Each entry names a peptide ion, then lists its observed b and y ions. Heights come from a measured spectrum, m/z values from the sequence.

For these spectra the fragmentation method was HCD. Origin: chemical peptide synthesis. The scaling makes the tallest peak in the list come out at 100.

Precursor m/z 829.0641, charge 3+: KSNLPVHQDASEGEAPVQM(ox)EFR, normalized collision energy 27
* 175.119 -> 6 [y1]
* 216.134 -> 3 [b2]
* 322.187 -> 8 [y2]
* 388.724 -> 3 [b7²⁺]
* 443.261 -> 15 [b4]
* 451.230 -> 5 [y3]
* 452.754 -> 7 [b8²⁺]
* 461.726 -> 59 [y7²⁺]
* 497.245 -> 19 [y8²⁺]
* 510.267 -> 21 [b9²⁺]
* 545.786 -> 19 [b10²⁺]
* 589.302 -> 15 [b11²⁺]
* 598.265 -> 8 [y4]
* 639.382 -> 10 [b6]
* 653.823 -> 26 [b12²⁺]
* 682.334 -> 21 [b13²⁺]
* 726.324 -> 18 [y5]
* 746.855 -> 59 [b14²⁺]
* 776.441 -> 15 [b7]
* 782.374 -> 83 [b15²⁺]
* 825.392 -> 6 [y6]
* 830.900 -> 3 [b16²⁺]
* 880.434 -> 6 [b17²⁺]
* 922.445 -> 100 [y7]
* 923.905 -> 7 [y16²⁺]
* 944.463 -> 4 [b18²⁺]
* 993.482 -> 27 [y8]
* 1021.965 -> 14 [y18²⁺]
* 1090.564 -> 6 [b10]
* 1122.525 -> 7 [y9]
* 1177.596 -> 4 [b11]
* 1179.045 -> 8 [y21²⁺]
* 1179.546 -> 32 [y10]
* 1306.639 -> 4 [b12]
* 1308.589 -> 6 [y11]
* 1395.621 -> 8 [y12]
* 1466.658 -> 4 [y13]
* 1492.703 -> 7 [b14]
* 1563.740 -> 14 [b15]
* 1581.685 -> 5 [y14]

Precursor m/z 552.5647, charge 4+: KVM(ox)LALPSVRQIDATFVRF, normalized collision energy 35
* 166.086 -> 43 [y1]
* 188.107 -> 1 [b3²⁺]
* 228.171 -> 5 [b2]
* 244.649 -> 1 [b4²⁺]
* 280.167 -> 13 [b5²⁺]
* 284.666 -> 13 [y4²⁺]
* 322.187 -> 10 [y2]
* 335.190 -> 5 [y5²⁺]
* 336.709 -> 1 [b6²⁺]
* 371.227 -> 2 [b10³⁺]
* 375.206 -> 11 [b3]
* 421.256 -> 50 [y3]
* 480.265 -> 1 [y12³⁺]
* 484.764 -> 3 [y8²⁺]
* 488.290 -> 32 [b4]
* 512.616 -> 26 [y13³⁺]
* 513.629 -> 1 [b14³⁺]
* 547.312 -> 2 [b15³⁺]
* 559.327 -> 72 [b5]
* 568.324 -> 61 [y4]
* 620.366 -> 6 [b11²⁺]
* 626.844 -> 3 [y10²⁺]
* 669.372 -> 21 [y5]
* 672.411 -> 28 [b6]
* 676.378 -> 9 [y11²⁺]
* 681.391 -> 3 [b18³⁺]
* 719.894 -> 37 [y12²⁺]
* 734.421 -> 21 [b13²⁺]
* 740.409 -> 19 [y6]
* 768.420 -> 100 [y13²⁺]
* 769.940 -> 19 [b14²⁺]
* 820.464 -> 3 [b15²⁺]
* 824.962 -> 3 [y14²⁺]
* 855.436 -> 5 [y7]
* 860.481 -> 1 [y15²⁺]
* 968.520 -> 2 [y8]
* 1096.579 -> 1 [y9]

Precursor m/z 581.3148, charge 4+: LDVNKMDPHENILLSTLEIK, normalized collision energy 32
* 147.113 -> 18 [y1]
* 229.118 -> 13 [b2]
* 260.197 -> 26 [y2]
* 328.187 -> 3 [b3]
* 389.239 -> 9 [y3]
* 442.230 -> 3 [b4]
* 502.324 -> 21 [y4]
* 525.755 -> 7 [b9²⁺]
* 570.325 -> 3 [b5]
* 590.277 -> 17 [b10²⁺]
* 603.371 -> 27 [y5]
* 647.298 -> 97 [b11²⁺]
* 690.403 -> 78 [y6]
* 701.365 -> 8 [b6]
* 703.840 -> 100 [b12²⁺]
* 760.382 -> 27 [b13²⁺]
* 803.487 -> 65 [y7]
* 816.392 -> 76 [b7]

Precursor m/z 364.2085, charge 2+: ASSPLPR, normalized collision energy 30
* 159.076 -> 9 [b2]
* 175.119 -> 13 [y1]
* 241.658 -> 72 [y4²⁺]
* 272.172 -> 61 [y2]
* 285.174 -> 8 [y5²⁺]
* 385.256 -> 31 [y3]
* 482.309 -> 100 [y4]
* 569.341 -> 39 [y5]
* 656.373 -> 12 [y6]

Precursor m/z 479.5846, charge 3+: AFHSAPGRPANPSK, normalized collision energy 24
* 147.113 -> 12 [y1]
* 219.113 -> 8 [b2]
* 234.145 -> 2 [y2]
* 307.169 -> 1 [y6²⁺]
* 331.198 -> 7 [y3]
* 356.172 -> 29 [b3]
* 412.712 -> 6 [b8²⁺]
* 413.730 -> 1 [y8²⁺]
* 443.204 -> 6 [b4]
* 462.257 -> 24 [y9²⁺]
* 496.757 -> 1 [b10²⁺]
* 497.775 -> 20 [y10²⁺]
* 514.241 -> 5 [b5]
* 541.291 -> 100 [y11²⁺]
* 553.778 -> 31 [b11²⁺]
* 602.305 -> 2 [b12²⁺]
* 609.821 -> 63 [y12²⁺]
* 613.330 -> 7 [y6]
* 645.821 -> 15 [b13²⁺]
* 683.355 -> 2 [y13²⁺]
* 826.453 -> 1 [y8]
* 923.506 -> 4 [y9]
* 994.543 -> 1 [y10]
* 1081.575 -> 1 [y11]

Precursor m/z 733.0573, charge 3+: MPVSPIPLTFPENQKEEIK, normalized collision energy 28
* 147.113 -> 3 [y1]
* 260.197 -> 4 [y2]
* 328.169 -> 1 [b3]
* 389.239 -> 1 [y3]
* 415.201 -> 5 [b4]
* 518.282 -> 2 [y4]
* 557.791 -> 2 [y9²⁺]
* 631.325 -> 2 [y10²⁺]
* 681.849 -> 4 [y11²⁺]
* 722.391 -> 1 [b7]
* 738.391 -> 2 [y12²⁺]
* 786.917 -> 100 [y13²⁺]
* 843.459 -> 3 [y14²⁺]
* 891.985 -> 81 [y15²⁺]
* 1114.574 -> 12 [y9]
* 1261.642 -> 3 [y10]
* 1362.690 -> 2 [y11]
* 1572.827 -> 6 [y13]

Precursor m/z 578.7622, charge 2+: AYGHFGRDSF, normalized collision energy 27
* 166.086 -> 7 [y1]
* 235.108 -> 14 [b2]
* 253.118 -> 3 [y2]
* 292.129 -> 5 [b3]
* 395.193 -> 3 [b7²⁺]
* 429.188 -> 26 [b4]
* 433.201 -> 68 [y7²⁺]
* 452.707 -> 18 [b8²⁺]
* 461.712 -> 96 [y8²⁺]
* 496.223 -> 17 [b9²⁺]
* 524.246 -> 3 [y4]
* 543.244 -> 46 [y9²⁺]
* 576.257 -> 14 [b5]
* 581.268 -> 58 [y5]
* 633.278 -> 2 [b6]
* 728.336 -> 100 [y6]
* 789.379 -> 1 [b7]
* 865.395 -> 14 [y7]
* 904.406 -> 3 [b8]
* 922.417 -> 66 [y8]
* 991.438 -> 2 [b9]
* 1085.480 -> 2 [y9]

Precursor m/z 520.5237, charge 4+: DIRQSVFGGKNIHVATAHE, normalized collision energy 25
* 148.060 -> 46 [y1]
* 229.118 -> 6 [b2]
* 285.119 -> 5 [y2]
* 300.659 -> 6 [b5²⁺]
* 314.158 -> 3 [y6²⁺]
* 350.193 -> 7 [b6²⁺]
* 411.883 -> 9 [y12³⁺]
* 423.727 -> 5 [b7²⁺]
* 457.204 -> 8 [y4]
* 460.905 -> 50 [y13³⁺]
* 484.928 -> 35 [b13³⁺]
* 493.928 -> 6 [y14³⁺]
* 496.251 -> 4 [y9²⁺]
* 513.278 -> 8 [b4]
* 517.951 -> 25 [b14³⁺]
* 528.241 -> 28 [y5]
* 541.630 -> 9 [b15³⁺]
* 560.299 -> 4 [y10²⁺]
* 575.313 -> 5 [b16³⁺]
* 588.810 -> 10 [y11²⁺]
* 600.310 -> 30 [b5]
* 617.320 -> 79 [y12²⁺]
* 617.659 -> 10 [y17³⁺]
* 627.310 -> 38 [y6]
* 644.678 -> 17 [b18³⁺]
* 658.359 -> 14 [b12²⁺]
* 690.855 -> 100 [y13²⁺]
* 699.378 -> 45 [b6]
* 726.889 -> 19 [b13²⁺]